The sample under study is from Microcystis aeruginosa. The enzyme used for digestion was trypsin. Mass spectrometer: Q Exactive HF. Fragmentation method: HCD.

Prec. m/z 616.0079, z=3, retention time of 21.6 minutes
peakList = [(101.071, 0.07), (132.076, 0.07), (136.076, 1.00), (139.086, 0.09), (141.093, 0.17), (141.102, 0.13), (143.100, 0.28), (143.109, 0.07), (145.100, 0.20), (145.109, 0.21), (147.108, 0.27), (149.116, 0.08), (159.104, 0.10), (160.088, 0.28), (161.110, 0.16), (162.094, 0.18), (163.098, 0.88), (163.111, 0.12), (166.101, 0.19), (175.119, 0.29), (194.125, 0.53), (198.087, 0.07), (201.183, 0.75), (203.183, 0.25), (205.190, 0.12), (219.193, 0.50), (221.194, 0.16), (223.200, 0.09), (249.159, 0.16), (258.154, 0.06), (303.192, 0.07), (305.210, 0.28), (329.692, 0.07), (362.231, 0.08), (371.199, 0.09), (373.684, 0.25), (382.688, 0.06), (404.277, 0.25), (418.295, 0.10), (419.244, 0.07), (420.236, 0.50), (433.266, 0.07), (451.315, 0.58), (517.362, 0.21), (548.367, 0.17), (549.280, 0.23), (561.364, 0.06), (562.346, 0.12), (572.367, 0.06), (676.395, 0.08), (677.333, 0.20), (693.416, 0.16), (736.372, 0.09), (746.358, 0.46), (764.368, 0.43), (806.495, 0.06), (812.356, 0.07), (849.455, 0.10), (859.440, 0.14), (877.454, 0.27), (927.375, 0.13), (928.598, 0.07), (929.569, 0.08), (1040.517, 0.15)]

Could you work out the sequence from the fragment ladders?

The neutral mass is 1845.002 Da for the 3+ precursor at m/z 616.0079.

y series, read from the C-terminus, beginning at water plus a proton (19.018):
y1 451.315: +432.297 = K(+304.21)
y3 693.416: +242.101 = a gap consistent with N + Q
y4 806.495: +113.079 = L/I
From the final y ion to the whole peptide (MH+): 1039.51 = a gap of unknown composition

b ladder as read from the N-terminus, with a proton (1.007) as the base:
b1 420.236: +419.229 = D with the terminal +304.21
b2 549.280: +129.044 = E
b3 677.333: +128.053 = Q
b4 764.368: +87.035 = S
b5 877.454: +113.086 = L/I
b6 1040.517: +163.063 = Y

Combined: [+304.2054]-DEQSLYL(242.101 Da)K[+304.2054]. These steps give only the mass of each gap. L = Leu or Ile.

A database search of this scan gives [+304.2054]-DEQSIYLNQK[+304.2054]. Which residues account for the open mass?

242.101 = NQ (calculated 242.102)
Its calculated mass is 1845.009 Da, and the precursor gives 1845.002.

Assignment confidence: 99%
Interpreted peaks: Imm-Q = 101.07, Imm-Y = 136.08, whole tag = 305.21, b1 = 420.24, y1 = 451.32, b2 = 549.28, y2-H2O = 561.36, y2-NH3 = 562.35, y3-NH3 = 676.40, b3 = 677.33, y3 = 693.42, a4 = 736.37, b4-H2O = 746.36, b4 = 764.37, y4 = 806.50, a5 = 849.46, b5-H2O = 859.44, b5 = 877.45, b6 = 1040.52